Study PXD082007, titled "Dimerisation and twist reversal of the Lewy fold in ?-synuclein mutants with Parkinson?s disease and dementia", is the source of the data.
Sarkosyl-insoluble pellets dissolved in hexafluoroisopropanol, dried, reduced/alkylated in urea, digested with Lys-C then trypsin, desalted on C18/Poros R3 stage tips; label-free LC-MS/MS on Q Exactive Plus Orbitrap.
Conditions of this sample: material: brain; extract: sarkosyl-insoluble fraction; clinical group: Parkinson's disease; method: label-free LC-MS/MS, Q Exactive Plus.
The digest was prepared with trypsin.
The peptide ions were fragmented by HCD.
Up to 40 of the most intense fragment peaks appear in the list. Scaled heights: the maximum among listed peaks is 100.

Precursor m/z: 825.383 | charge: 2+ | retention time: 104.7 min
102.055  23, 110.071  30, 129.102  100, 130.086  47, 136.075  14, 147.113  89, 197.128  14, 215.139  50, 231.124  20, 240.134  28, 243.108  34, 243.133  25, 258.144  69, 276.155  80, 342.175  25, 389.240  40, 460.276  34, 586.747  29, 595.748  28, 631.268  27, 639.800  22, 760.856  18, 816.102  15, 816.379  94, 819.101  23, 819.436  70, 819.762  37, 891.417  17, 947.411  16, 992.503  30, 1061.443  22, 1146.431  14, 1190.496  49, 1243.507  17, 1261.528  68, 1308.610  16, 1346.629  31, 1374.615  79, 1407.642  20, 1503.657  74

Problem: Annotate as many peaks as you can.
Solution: 147.113 -> y1 +K, 276.155 -> y2 +E, 389.240 -> y3 +L, 460.276 -> y4 +A, 891.417 -> y8, 639.800 -> y11^2+ +AC[Carbamidomethyl]R, 1407.642 -> y12 +E, 760.856 -> y13^2+ +I, 243.133 -> b2 +EI, 947.411 -> b8, 1061.443 -> b9 +N, 1190.496 -> b10 +E, 595.748 -> b10^2+, 1261.528 -> b11 +A, 631.268 -> b11^2+, 1374.615 -> b12 +L, 1503.657 -> b13 +E, 129.102 -> y1-H2O, 130.086 -> y1-NH3, 258.144 -> y2-H2O, 586.747 -> b10-H2O^2+, 1243.507 -> b11-H2O, 102.055 -> a1, 215.139 -> a2

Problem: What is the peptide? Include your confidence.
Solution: EIEAC[Carbamidomethyl]RGMNEALEK - confident, 98%

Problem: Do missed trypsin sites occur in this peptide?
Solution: 1 missed, following R6.

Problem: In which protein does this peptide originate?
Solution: Neurofilament light polypeptide (NEFL, P07196), residues 318 to 331.

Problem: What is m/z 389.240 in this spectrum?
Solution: The peak at m/z 389.240 belongs to y3, i.e. the last 3 residues (LEK), charge 1+.